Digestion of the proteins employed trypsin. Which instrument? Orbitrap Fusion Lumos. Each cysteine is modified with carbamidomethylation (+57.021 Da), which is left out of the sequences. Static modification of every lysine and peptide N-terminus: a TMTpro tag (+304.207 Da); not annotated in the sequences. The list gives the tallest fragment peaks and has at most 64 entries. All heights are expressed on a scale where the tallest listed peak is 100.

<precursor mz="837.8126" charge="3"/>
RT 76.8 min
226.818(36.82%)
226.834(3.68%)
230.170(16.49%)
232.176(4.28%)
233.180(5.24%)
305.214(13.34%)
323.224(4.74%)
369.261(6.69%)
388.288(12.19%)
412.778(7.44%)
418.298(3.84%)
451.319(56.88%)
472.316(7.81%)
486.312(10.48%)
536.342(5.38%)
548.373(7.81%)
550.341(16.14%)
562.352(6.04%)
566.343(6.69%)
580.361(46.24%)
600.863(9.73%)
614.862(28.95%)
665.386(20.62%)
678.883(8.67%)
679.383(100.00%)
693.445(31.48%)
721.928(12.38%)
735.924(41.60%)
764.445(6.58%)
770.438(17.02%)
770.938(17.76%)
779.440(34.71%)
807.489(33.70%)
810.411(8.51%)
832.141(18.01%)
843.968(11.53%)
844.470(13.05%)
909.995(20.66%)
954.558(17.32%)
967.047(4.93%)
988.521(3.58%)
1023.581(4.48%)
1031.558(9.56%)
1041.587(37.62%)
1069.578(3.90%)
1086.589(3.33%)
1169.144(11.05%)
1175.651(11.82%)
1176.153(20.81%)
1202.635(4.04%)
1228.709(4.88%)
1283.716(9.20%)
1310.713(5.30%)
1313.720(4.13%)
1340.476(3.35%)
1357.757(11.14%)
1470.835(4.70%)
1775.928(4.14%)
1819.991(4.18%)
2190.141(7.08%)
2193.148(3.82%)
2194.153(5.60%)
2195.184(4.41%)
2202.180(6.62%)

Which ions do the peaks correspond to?
- 451.319: y1
- 580.361: y2
- 693.445: y3
- 807.489: y4
- 954.558: y5
- 1041.587: y6
- 1283.716: y8
- 369.261: b1(2+)
- 412.778: b2(2+)
- 486.312: b3(2+)
- 550.341: b4(2+)
- 1228.709: b5
- 614.862: b5(2+)
- 1357.757: b6
- 679.383: b6(2+)
- 1470.835: b7
- 735.924: b7(2+)
- 779.440: b8(2+)
- 909.995: b10(2+)
- 562.352: y2-H2O
- 1023.581: y6-H2O
- 770.438: b8-H2O(2+)
- 843.968: b9-H2O(2+)
- 832.141: precursor-NH3(3+)
- 305.214: intact tag
- 770.938: b8-H2O(2+) 13C
- 844.470: b9-H2O(2+) 13C

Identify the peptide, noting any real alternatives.
1. KSFQEEISFNLEK (99%)